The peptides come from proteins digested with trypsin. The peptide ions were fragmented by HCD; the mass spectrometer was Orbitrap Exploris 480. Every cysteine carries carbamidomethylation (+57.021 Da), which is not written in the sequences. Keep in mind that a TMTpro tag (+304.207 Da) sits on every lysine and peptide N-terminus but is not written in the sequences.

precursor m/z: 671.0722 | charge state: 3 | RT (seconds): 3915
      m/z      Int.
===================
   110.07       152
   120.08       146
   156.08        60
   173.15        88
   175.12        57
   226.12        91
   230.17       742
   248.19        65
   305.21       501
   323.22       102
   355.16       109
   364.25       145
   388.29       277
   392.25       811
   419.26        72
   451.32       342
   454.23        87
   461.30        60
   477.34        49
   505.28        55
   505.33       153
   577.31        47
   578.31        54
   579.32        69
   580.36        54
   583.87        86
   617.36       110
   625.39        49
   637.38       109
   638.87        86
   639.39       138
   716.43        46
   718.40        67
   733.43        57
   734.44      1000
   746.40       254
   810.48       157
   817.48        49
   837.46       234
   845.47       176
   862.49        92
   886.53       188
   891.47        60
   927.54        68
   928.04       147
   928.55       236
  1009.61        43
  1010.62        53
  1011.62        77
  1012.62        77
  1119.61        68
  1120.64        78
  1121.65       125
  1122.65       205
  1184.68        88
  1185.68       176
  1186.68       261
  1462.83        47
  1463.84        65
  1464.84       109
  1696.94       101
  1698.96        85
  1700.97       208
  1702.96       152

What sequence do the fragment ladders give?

At charge 3+, a precursor m/z of 671.0722 gives a neutral mass of 2010.195 Da.

We read the y series from the C-terminus, starting from water plus a proton (19.018):
y1 451.32: +432.30 = K(+304.21)
y2 580.36: +129.04 = E
y3 637.38: +57.02 = G
y4 734.44: +97.06 = P
From the last y ion to the intact peptide (MH+): 1276.76 = residues left unassigned

The b series is read from the N-terminus and starts from a proton (1.007):
b1 392.25: +391.24 = S with the terminal +304.21
b3 617.36: +225.11 = a gap (could be P + Q, in either order)
b4 746.40: +129.04 = E
b5 845.47: +99.07 = V

b 845.47 plus y 734.44 differs from the neutral mass plus two protons by 432.30 = K(+304.21)

The steps fix S[gap 225.11]EVKPGEK, where a mass stands for residues that they leave open.

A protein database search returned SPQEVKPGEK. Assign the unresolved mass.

225.11 Da is PQ, whose residues add up to 225.111.
The peptide's calculated mass is 2010.193 Da.

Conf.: firm, 99%
Fragment assignments: y(4) at 734.44, b(1) at 392.25, intact tag at 305.21, y(1) at 451.32, b(4) at 746.40, int PQEVK at 886.53, b(5) at 845.47, y(9)^2 at 810.48, a(1) at 364.25, b(6)^2 at 639.39, b(3) at 617.36, int PQE at 355.16, y(3) at 637.38, int PQEV at 454.23, y(5)^2 at 583.87, a(4) at 718.40, a(2) at 461.30, y(2) at 580.36, a(5) at 817.48, b(8)^2 at 716.43